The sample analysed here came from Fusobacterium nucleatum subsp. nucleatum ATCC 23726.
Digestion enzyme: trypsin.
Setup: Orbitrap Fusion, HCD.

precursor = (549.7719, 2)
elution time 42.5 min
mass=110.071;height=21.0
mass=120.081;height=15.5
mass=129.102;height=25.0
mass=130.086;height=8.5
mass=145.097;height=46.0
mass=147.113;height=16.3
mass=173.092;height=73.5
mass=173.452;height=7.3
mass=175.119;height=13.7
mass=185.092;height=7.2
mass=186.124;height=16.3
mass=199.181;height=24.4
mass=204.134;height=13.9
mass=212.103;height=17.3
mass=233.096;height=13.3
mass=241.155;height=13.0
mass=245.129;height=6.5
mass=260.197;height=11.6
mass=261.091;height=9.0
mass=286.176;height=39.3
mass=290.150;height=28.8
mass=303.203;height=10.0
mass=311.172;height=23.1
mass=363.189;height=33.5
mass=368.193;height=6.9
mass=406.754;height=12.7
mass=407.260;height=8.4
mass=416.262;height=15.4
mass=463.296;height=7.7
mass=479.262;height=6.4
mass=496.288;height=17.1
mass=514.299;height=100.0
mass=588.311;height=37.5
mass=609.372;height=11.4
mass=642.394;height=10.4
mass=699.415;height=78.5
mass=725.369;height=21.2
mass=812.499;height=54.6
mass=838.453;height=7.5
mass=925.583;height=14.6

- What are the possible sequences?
  EMLHGDLQR [0.99]

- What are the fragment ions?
  110.071	imm(H)
175.119	y1
233.096	a2
261.091	b2
363.189	y6²⁺
416.262	y3
588.311	y5
725.369	y6
838.453	y7
Likely co-fragmented peptide: TAIIGKPNVGK (2+), giving y1 147.113, b2 173.092, y2 204.134, b3 286.176, y3 303.203, y5 514.299, y6 642.394, y7 699.415, y8 812.499, y9 925.583